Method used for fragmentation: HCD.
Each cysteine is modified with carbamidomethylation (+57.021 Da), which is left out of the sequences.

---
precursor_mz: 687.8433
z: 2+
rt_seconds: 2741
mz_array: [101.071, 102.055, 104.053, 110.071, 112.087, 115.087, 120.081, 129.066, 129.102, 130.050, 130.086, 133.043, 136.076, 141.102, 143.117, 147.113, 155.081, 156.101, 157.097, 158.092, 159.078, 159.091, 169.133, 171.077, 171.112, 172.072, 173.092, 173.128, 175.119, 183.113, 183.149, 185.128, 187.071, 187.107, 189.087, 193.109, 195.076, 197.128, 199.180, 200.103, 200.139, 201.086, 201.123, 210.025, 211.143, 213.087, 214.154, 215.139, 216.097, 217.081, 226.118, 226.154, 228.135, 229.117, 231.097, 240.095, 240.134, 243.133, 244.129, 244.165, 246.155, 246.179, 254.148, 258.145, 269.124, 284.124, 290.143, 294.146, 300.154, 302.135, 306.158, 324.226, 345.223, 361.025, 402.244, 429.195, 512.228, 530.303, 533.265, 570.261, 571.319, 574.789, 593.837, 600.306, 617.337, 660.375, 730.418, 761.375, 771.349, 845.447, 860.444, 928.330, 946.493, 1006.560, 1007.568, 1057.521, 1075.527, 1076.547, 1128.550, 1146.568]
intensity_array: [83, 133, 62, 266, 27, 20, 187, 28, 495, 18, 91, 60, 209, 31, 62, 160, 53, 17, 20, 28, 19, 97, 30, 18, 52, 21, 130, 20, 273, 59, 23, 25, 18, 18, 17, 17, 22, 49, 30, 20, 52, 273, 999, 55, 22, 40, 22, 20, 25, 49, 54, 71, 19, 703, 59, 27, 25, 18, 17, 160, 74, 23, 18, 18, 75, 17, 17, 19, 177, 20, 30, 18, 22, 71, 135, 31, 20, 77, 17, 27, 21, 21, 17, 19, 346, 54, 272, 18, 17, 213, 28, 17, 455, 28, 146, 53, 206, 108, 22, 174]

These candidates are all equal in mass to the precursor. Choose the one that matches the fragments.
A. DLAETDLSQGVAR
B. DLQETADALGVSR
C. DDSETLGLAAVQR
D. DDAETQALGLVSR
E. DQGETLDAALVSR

The peptide is DLAETDLSQGVAR (A).

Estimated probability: 0.99
Peak assignments: 101.071 (imm Q) | 102.055 (imm E) | 112.087 (imm R-NH3) | 129.102 (internal GV-CO) | 143.117 (internal VA-CO) | 157.097 (internal GV) | 158.092 (y1-NH3) | 171.112 (internal VA) | 173.092 (internal AE-CO) | 175.119 (y1) | 185.128 (internal LA) | 189.087 (internal TD-CO) | 201.086 (internal AE) | 201.123 (a2) | 213.087 (internal ET-H2O) | 216.097 (internal SQ) | 217.081 (internal TD) | 228.135 (internal GVA) | 229.117 (b2) | 231.097 (internal ET) | 246.155 (y2) | 284.124 (internal AET-H2O) | 300.154 (b3) | 302.135 (internal AET) | 345.223 (y3) | 402.244 (y4) | 429.195 (b4) | 512.228 (b5-H2O) | 530.303 (y5) | 600.306 (y6-NH3) | 617.337 (y6) | 730.418 (y7) | 845.447 (y8) | 946.493 (y9) | 1057.521 (y10-H2O) | 1075.527 (y10) | 1128.550 (y11-H2O) | 1146.568 (y11)